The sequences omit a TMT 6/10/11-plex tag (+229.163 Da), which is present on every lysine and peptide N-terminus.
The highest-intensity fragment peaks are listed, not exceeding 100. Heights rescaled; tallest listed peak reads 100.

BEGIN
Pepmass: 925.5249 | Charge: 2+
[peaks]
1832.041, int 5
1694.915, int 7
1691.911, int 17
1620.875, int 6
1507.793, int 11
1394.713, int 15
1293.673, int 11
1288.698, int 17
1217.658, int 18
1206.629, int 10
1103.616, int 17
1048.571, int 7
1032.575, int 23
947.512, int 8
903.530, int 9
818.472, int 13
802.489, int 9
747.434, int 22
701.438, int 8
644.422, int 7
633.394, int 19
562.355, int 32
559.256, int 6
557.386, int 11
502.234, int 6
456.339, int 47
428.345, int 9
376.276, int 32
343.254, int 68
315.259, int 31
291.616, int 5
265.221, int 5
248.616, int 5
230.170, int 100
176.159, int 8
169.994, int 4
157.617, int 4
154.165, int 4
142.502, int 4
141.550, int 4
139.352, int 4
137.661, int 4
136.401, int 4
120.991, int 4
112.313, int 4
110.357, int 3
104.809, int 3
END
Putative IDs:
* LLTSGTTEANAWK | 0.99
Calculated mass: 1849.0351 Da
Precursor mass error: +0.1 ppm
Intensity explained: 83%
Protein: Streptavidin (P22629)
Cleavage: one end was not made by the enzyme
Stretches of unproven order: none
Peaks accounted for: 230.170: cleaved tag, 315.259: a1, 343.254: b1, 376.276: y1, 428.345: a2, 456.339: b2, 557.386: b3, 562.355: y2, 633.394: y3, 644.422: b4, 701.438: b5, 747.434: y4, 802.489: b6, 818.472: y5, 903.530: b7, 947.512: y6, 1032.575: b8, 1048.571: y7, 1103.616: b9, 1206.629: y9, 1217.658: b10, 1288.698: b11, 1293.673: y10, 1394.713: y11, 1507.793: y12

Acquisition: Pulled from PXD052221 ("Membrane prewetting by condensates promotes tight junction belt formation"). Organism: Canis lupus familiaris. Experimental condition: strain: MDCK-II. Protease for the digest: trypsin. The mass spectrometer was Orbitrap Fusion Lumos.